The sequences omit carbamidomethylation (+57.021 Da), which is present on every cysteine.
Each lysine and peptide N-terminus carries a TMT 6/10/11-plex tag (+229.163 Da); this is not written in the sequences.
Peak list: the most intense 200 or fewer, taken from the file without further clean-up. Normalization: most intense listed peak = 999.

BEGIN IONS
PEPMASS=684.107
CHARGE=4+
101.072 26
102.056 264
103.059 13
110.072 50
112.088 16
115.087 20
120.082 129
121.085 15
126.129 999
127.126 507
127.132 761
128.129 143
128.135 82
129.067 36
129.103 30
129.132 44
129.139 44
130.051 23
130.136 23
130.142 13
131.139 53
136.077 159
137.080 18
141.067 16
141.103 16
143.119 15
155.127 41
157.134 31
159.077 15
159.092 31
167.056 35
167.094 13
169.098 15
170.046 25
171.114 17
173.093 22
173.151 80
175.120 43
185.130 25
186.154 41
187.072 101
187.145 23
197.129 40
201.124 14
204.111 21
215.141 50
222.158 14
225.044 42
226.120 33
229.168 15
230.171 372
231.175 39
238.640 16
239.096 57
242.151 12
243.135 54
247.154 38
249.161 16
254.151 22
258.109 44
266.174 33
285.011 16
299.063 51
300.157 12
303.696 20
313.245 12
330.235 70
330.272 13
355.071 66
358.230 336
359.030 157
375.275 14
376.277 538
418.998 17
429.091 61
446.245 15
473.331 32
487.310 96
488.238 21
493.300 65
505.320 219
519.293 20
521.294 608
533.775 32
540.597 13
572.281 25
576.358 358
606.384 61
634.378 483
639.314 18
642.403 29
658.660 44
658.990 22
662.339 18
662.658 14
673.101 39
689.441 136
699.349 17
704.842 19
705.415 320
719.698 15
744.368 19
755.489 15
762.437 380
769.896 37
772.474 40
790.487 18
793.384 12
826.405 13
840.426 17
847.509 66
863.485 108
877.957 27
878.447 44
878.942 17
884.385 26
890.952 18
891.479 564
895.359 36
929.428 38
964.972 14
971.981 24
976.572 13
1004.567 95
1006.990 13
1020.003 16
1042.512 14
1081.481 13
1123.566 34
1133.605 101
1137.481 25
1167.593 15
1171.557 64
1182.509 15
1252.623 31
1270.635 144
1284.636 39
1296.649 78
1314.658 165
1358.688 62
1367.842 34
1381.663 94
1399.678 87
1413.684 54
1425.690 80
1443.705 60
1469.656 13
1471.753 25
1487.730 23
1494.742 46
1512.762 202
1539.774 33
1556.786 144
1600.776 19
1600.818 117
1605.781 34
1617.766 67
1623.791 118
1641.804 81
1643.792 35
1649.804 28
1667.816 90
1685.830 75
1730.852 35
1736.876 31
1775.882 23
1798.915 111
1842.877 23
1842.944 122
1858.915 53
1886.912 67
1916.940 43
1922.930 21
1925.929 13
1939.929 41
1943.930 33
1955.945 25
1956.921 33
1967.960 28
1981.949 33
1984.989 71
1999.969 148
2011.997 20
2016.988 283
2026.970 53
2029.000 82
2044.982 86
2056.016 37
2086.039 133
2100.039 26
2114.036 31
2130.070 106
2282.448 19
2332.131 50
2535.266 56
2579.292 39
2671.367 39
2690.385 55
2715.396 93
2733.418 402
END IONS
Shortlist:
  QYLAGELELEFTPQGTLAEK plus a calcium ion in place of two protons (+37.947 Da), site not determined 0.90
Protein's organism: Cupriavidus necator
Measured neutral mass: 2732.399 Da
Annotation: tag reporter 126.129 | tag reporter 127.132 | b2 521.294 | b6 891.479 | y1 376.277 | tag reporter 127.126 | b3 634.378 | prec 2733.418 | b5 762.437 | intact tag 230.171 | y3 576.358 | b1 358.230 | b4 705.415 | a16 2016.988 | Imm-E 102.056 | y2 505.320 | Imm-Y 136.077 | tag reporter 128.129 | y4 689.441 | Imm-F 120.082 | y14 1842.944 | y12 1600.818 | a6 863.485 | b8 1133.605 | int. GE 187.072 | y2-H2O 487.310 | b7 1004.567 | b16 2044.982 | y16 2029.000 | tag reporter 128.135 | a1 330.235 | b14 1886.912 | y6 847.509 | a2 493.300 | a3 606.384 | int. EL 243.135 | b10 1413.684 | a14 1858.915 | b16-H2O 2026.970 | tag reporter 131.139 | int. TL 215.141 | tag reporter 129.139 | tag reporter 129.132 | int. AGE 258.109 | int. TL-H2O 197.129 | y5-H2O 772.474 | intact tag M+1 231.175 | int. AG 129.067 | b12-H2O 1643.792 | int. PQ 226.120 | b15 1943.930 | int. LA-CO 157.134 | y17 2100.039 | Imm-Q 101.072 | int. LA 185.130 | tag reporter 130.136 | int. TL-CO 187.145 | y11 1487.730 | y16-NH3 2011.997 | y11++ 744.368 | Imm-Y M+1 137.080 | y5 790.487 | int. GT-H2O 141.067 | int. GT 159.077 | Imm-F M+1 121.085 | Imm-E M+1 103.059 | a7 976.572 | tag reporter 130.142 | b15-H2O 1925.929 | int. LAG 242.151 | int. GEL 300.157

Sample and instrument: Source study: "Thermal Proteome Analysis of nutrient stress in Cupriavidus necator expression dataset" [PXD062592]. Sample species: Cupriavidus necator H16. Recorded for this sample: strain: H16; material: cells. The digestion used trypsin. Spectrometer: Q Exactive. Multiply charged fragments may be listed at their singly charged m/z, since the data were charge-deconvoluted.